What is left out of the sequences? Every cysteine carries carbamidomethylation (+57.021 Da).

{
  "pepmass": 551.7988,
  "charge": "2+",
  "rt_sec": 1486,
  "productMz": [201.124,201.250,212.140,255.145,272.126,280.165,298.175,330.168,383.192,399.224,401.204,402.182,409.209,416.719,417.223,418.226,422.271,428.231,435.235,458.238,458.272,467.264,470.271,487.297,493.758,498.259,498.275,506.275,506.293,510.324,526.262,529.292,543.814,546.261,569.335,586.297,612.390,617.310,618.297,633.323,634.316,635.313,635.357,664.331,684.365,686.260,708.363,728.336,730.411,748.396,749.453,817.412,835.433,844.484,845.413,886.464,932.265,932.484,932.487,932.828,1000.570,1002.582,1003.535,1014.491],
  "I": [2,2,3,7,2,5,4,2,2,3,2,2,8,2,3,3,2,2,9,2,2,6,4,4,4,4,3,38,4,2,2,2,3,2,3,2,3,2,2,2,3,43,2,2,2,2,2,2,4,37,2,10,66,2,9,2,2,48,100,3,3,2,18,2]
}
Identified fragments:
m/z 435.24: y3
m/z 506.28: y4
m/z 635.31: y5
m/z 748.40: y6
m/z 835.43: y7
m/z 418.23: y7^2+
m/z 932.48: y8
m/z 1003.54: y9
m/z 255.15: y2-NH3
m/z 417.22: y3-H2O
m/z 617.31: y5-H2O
m/z 618.30: y5-NH3
m/z 817.41: y7-H2O
m/z 409.21: y7-H2O^2+
m/z 458.24: y8-NH3^2+
m/z 493.76: y9-NH3^2+
m/z 201.12: int. SL
m/z 280.17: int. PSL-H2O
m/z 298.18: int. PSL
m/z 330.17: int. SLE
m/z 401.20: int. SLEA
m/z 498.26: int. PSLEA
Call: VAPSLEAYPR
Assignment confidence: 99%
PTMs: none; Formula: C50H79N13O15; Share of listed intensity explained: 60%; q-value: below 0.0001; Organism: Brucella abortus; Observed mass: 1101.583 Da; Stretches of unproven order: Y8-R10

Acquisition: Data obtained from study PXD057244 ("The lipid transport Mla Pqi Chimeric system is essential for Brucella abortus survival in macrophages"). Species of origin: Brucella abortus. Sample conditions: material: cell lysate; extract: Strep-tag affinity pull-down of MpcA (MagStrep XT beads). The digest was prepared with trypsin. Acquired on timsTOF Pro.